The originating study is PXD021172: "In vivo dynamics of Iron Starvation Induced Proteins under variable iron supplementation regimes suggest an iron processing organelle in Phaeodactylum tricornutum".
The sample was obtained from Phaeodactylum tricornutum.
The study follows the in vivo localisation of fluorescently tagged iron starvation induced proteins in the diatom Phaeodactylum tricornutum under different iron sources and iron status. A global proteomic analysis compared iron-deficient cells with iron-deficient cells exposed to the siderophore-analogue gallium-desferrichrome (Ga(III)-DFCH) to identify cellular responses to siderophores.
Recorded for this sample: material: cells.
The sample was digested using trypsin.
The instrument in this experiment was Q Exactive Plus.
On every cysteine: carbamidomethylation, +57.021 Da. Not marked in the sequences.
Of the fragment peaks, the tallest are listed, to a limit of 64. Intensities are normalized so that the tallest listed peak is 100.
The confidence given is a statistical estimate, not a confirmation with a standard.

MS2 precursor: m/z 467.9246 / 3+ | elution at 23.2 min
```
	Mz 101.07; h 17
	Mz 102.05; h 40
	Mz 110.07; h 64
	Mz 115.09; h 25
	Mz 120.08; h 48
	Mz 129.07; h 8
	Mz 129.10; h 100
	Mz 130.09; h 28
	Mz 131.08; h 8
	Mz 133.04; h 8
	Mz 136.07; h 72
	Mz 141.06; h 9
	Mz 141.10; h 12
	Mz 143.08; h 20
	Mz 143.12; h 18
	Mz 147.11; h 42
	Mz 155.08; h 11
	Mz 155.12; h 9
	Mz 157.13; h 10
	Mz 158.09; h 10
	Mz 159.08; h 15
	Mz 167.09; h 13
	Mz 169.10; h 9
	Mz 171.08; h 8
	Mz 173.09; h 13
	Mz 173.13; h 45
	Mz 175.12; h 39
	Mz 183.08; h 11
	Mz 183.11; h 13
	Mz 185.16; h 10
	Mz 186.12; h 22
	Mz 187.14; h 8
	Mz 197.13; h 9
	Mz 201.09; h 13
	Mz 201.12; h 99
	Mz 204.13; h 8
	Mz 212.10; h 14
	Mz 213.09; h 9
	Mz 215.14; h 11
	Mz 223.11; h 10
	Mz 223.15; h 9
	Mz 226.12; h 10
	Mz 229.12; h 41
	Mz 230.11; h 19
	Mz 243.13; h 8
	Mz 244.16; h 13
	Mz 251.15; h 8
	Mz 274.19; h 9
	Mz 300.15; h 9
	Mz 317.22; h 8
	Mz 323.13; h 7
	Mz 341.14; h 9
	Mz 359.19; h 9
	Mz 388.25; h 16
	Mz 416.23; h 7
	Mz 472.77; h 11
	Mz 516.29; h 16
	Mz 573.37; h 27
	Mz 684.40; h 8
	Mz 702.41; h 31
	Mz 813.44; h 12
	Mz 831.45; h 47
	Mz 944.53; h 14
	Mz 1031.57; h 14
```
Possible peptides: {"VEAASLEEGKAGLK": 0.99}
Modified residues: none
Monoisotopic mass: 1400.7511 Da
Cleavages seen: 10 of 13
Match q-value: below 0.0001
Organism: Phaeodactylum tricornutum
Measured neutral mass: 1400.752 Da
Stretches of unproven order: V1-E2, G9-K10, G12-L13
Fragment annotation: y1-H2O (129.10); a2 (201.12); y8 (831.45); y1 (147.11); b2 (229.12); immonium E (102.05); y7 (702.41); y1-NH3 (130.09); y6 (573.37); internal AAS (230.11); y10²⁺ (516.29); y4 (388.25); internal AAS-H2O (212.10); y9 (944.53); y10 (1031.57); y8-H2O (813.44); y9²⁺ (472.77); b3 (300.15); y3 (317.22); y7-H2O (684.40); y8²⁺ (416.23)